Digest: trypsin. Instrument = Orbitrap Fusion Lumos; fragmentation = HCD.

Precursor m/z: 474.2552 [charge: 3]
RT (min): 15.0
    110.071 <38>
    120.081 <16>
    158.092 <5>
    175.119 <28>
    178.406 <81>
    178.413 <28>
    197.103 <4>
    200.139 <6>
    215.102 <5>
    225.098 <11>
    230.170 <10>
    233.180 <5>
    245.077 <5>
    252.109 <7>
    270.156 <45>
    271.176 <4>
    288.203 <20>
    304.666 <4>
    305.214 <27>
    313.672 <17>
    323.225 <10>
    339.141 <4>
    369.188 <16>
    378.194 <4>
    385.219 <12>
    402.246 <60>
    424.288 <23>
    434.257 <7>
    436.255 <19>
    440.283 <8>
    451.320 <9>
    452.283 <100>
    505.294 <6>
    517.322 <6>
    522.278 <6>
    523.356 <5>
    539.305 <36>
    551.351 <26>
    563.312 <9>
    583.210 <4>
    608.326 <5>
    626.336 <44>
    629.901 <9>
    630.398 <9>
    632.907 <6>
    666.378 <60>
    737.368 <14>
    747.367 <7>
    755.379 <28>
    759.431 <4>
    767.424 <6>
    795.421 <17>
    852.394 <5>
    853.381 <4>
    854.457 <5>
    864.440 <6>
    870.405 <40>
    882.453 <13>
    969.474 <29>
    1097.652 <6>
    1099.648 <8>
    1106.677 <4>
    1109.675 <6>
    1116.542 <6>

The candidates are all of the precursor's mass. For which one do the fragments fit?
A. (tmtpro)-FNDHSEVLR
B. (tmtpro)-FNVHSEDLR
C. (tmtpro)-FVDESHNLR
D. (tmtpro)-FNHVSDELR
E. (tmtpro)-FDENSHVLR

C fits best. For the b and y ions, the match counts are 4 for A, 4 for B, 16 for C, 4 for D and 5 for E.

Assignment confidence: very strong
Fragment ions:
mz,ion
452.283,b1
666.378,b3
402.246,y3
270.156,y4^2
626.336,y5
870.405,y7
110.071,immonium H
539.305,y4
969.474,y8
755.379,y6
175.119,y1
305.214,intact tag
551.351,b2
424.288,a1
288.203,y2
313.672,y5^2
795.421,b4
120.081,immonium F
369.188,y6-H2O^2
737.368,y6-H2O
882.453,b5
385.219,y3-NH3
225.098,int. SH
252.109,int. HN
522.278,y4-NH3
767.424,a4
864.440,b5-H2O
608.326,y5-H2O
215.102,int. VD
852.394,y7-H2O
854.457,a5
245.077,int. DE
158.092,y1-NH3
523.356,a2
378.194,y6^2
853.381,y7-NH3
304.666,y5-H2O^2
271.176,y2-NH3
339.141,int. SHN
197.103,int. SH-CO